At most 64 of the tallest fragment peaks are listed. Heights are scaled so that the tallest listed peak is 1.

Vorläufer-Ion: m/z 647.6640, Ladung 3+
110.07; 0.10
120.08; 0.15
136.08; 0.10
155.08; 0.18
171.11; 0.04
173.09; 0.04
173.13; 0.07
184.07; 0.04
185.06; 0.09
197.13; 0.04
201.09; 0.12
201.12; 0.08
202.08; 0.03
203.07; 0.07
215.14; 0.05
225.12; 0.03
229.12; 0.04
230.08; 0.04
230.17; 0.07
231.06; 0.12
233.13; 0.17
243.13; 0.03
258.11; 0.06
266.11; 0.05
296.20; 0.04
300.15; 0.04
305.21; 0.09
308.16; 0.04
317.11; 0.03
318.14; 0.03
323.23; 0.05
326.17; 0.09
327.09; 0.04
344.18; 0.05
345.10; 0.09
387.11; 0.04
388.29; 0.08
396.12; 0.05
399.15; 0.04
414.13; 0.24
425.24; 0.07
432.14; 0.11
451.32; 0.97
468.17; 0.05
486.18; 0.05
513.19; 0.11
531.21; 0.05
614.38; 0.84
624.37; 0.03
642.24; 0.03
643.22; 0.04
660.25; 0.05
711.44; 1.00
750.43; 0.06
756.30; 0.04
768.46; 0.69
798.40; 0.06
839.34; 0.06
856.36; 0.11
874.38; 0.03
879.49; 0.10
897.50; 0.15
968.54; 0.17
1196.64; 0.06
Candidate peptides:
- DDNSVELTVAEGPYK[+304.2071] (99%)
PTMs: a TMTpro tag on K15; Calculated monoisotopic mass: 1939.9699 Da; Explained intensity: 81%; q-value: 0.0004; Protein match: Glucosidase II alpha subunit (Ganab, D3ZAN3); Species: Rattus norvegicus; Neutral mass: 1939.970 Da; Order not shown by the fragments: L7-T8
Interpreted peaks: 711.44 y3 | 451.32 y1 | 614.38 y2 | 768.46 y4 | 414.13 b4-H2O | 155.08 internal-GP | 968.54 y6 | 897.50 y5 | 201.09 internal-AE | 231.06 b2 | 856.36 b8-H2O | 513.19 b5-H2O | 432.14 b4 | 136.08 Imm-Y | 879.49 y5-H2O | 326.17 internal-ELT-H2O | 305.21 cleaved tag | 345.10 b3 | 201.12 internal-TV | 173.13 internal-TV-CO | 203.07 a2 | 258.11 internal-AEG | 660.25 b6 | 215.14 internal-LT | 344.18 internal-ELT | 531.21 b5 | 643.22 b6-NH3 | 171.11 internal-VA | 173.09 internal-AE-CO | 229.12 internal-VE | 756.30 b7-NH3 | 327.09 b3-H2O | 184.07 internal-NS-H2O | 197.13 internal-LT-H2O | 230.08 internal-DN | 225.12 internal-EL-H2O | 202.08 internal-NS | 642.24 b6-H2O | 874.38 b8 | 317.11 a3 | 243.13 internal-EL | 318.14 internal-GPY

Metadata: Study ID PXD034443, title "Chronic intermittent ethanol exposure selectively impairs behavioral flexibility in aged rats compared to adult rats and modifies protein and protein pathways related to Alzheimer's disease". Biological source: Rattus norvegicus. Conditions of this sample: material: hippocampus; time: young adult (8 weeks old at start); tmt mix: ethanol gavage and water gavage rats; fraction: 7. Digestion of the proteins employed trypsin. Data were collected on Q Exactive HF.